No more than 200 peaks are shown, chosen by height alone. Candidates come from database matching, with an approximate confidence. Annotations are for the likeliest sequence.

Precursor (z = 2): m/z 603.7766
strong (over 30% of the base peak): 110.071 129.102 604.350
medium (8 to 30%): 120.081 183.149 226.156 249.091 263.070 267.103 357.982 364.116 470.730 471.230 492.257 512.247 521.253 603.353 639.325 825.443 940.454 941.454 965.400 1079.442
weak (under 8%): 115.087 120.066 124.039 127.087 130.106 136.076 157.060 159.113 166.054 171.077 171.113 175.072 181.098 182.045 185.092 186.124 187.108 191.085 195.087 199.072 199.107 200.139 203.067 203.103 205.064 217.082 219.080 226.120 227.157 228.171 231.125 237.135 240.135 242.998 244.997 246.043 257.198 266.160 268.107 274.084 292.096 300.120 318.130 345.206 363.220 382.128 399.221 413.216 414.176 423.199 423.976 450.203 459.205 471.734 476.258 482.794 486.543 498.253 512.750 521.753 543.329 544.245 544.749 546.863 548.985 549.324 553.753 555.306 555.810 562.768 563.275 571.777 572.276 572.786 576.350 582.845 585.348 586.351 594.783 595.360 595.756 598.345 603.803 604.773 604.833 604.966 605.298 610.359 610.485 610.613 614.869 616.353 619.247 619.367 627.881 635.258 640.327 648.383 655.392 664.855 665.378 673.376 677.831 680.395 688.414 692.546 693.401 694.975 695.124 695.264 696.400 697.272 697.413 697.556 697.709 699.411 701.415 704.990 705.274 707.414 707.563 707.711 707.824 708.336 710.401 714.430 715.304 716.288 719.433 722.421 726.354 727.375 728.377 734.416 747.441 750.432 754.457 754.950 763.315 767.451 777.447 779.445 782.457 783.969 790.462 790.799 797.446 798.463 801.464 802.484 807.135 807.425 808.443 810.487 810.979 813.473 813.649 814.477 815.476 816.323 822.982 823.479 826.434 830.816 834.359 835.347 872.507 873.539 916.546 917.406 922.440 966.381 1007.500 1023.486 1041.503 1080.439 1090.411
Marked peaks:
120.066  y1 +T
267.103  y2 +M[+15.9949]
382.128  y3 +D
715.304  y6 +FSV
226.156  b2 +PK
363.220  b3 +H
492.257  b4 +E
639.325  b5 +F
726.354  b6 +S
413.216  b7^2+ +V
940.454  b8 +D
470.730  b8^2+
544.245  b9^2+ +M[+15.9949]
203.103  y2-64
249.091  y2-18
318.130  y3-64
364.116  y3-18
917.406  y8-64
345.206  b3-18
807.425  b7-18
922.440  b8-18
1023.486  b9-64
571.777  prec-64^2+
414.176  int(HEF)
110.071  H immonium
120.081  F immonium
227.157  b2 isotope
268.107  y2 isotope
471.230  b8^2+ isotope
471.734  b8^2+ 2nd isotope
544.749  b9^2+ isotope
572.276  prec-64^2+ isotope
640.327  b5 isotope
941.454  b8 isotope
Leading candidate: PKHEFSVDM[+15.9949]T
Reliability: 99%
Mods: oxidation on M9
Elemental formula: C52H79N13O18S
Calculated mass: 1205.5387 Da
Mass error: -0.0 ppm
Bonds covered: 8 of 9
Source protein: Copper transport protein ATOX1 (ATOX1, O00244)
Location: 2-11
Taxon: Homo sapiens
Neutral mass: 1205.539 Da

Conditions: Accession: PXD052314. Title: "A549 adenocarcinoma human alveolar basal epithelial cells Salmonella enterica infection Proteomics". The study's record names Escherichia coli and Homo sapiens. Experimental condition: strain: A549; material: cells. The experiment did not involve protease digestion of the sample. Acquisition: HCD on Orbitrap Exploris 480.